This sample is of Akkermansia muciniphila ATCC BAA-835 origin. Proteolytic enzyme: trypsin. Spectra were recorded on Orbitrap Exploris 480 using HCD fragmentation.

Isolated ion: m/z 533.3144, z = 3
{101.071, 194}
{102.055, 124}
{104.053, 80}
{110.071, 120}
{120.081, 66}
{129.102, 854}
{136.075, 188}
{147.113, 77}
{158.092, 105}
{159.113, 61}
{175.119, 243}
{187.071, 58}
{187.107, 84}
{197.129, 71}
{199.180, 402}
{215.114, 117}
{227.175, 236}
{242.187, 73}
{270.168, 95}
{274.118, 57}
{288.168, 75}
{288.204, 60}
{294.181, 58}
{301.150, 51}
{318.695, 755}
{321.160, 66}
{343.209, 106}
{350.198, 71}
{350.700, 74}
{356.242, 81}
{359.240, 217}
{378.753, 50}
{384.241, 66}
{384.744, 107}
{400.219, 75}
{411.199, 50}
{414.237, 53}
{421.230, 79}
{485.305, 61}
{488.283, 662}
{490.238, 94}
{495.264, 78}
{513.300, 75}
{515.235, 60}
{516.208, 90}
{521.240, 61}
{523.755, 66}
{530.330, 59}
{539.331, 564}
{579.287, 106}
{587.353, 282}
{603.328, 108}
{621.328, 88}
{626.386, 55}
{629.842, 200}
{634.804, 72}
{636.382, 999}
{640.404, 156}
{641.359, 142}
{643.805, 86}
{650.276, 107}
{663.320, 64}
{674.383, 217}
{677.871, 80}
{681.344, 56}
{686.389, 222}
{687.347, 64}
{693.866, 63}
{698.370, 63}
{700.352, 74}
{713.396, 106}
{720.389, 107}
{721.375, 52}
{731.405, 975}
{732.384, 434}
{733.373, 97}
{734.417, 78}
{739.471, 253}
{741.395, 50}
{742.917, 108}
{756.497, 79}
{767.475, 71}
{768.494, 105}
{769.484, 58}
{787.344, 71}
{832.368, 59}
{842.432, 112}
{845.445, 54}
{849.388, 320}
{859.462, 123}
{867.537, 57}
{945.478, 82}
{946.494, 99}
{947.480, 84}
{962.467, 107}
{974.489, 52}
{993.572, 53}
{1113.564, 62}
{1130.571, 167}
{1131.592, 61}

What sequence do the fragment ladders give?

Since the precursor at m/z 533.3144 has charge 3+, its neutral mass is 1596.921 Da.

Starting from water plus a proton (19.018), the y series reads from the C-terminus:
y1 175.119: +156.101 = R
y2 288.204: +113.085 = L/I
y3 359.240: +71.036 = A
y4 488.283: +129.043 = E
y5 587.353: +99.070 = V
y6 674.383: +87.030 = S
y7 731.405: +57.022 = G
y8 859.462: +128.057 = Q
y ion 1130.571: +271.109 = possibly D + R
Gap between the last y ion and the whole peptide (MH+): 467.36 = a stretch that the mass alone does not identify

b series read N-terminus first; origin at a proton (1.007):
b2 227.175: +226.168 = maybe L/I + L/I
b ion 640.404: +413.229 = a stretch that the mass alone does not identify
b ion 739.471: +99.067 = V
b ion 867.537: +128.066 = Q

The complement of y 1130.571 lies 241.19 from b 227.175: possibly K + L/I
The complement of y 1130.571 lies 172.04 from b 640.404: possibly D + G

Partial sequence: {226.168}{241.19}{172.04}VQGSVEALR. Any L could be I.

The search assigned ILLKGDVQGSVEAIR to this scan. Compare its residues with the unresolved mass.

IL accounts for the 226.168 gap (calc. 226.168).
LK accounts for the 241.19 gap (calc. 241.179).
GD accounts for the 172.04 gap (calc. 172.048).
Whole peptide: calculated 1596.920 Da, measured 1596.921.

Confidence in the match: 99%
Ion assignments: Imm-Q 101.071, Imm-E 102.055, y1-NH3 158.092, y1 175.119, a2 199.180, b2 227.175, y2 288.204, y5++ 294.181, int(KGD) 301.150, y3 359.240, int(KGDV) 400.219, int(LKGD) 414.237, y8-H2O++ 421.230, y4 488.283, y5 587.353, y12-NH3++ 621.328, y12++ 629.842, b6 640.404, y6 674.383, y13-NH3++ 677.871, y13++ 686.389, y7-H2O 713.396, y7 731.405, y14-NH3++ 734.417, b7 739.471, y8-NH3 842.432, y8 859.462, b8 867.537, b10-H2O 993.572, y11 1130.571
Likely also present: WKGAEGGYLPPVPAR (3+, m/z 533.29): y3 343.209, y5 539.331, y6 636.382, b8 849.388, b9 962.467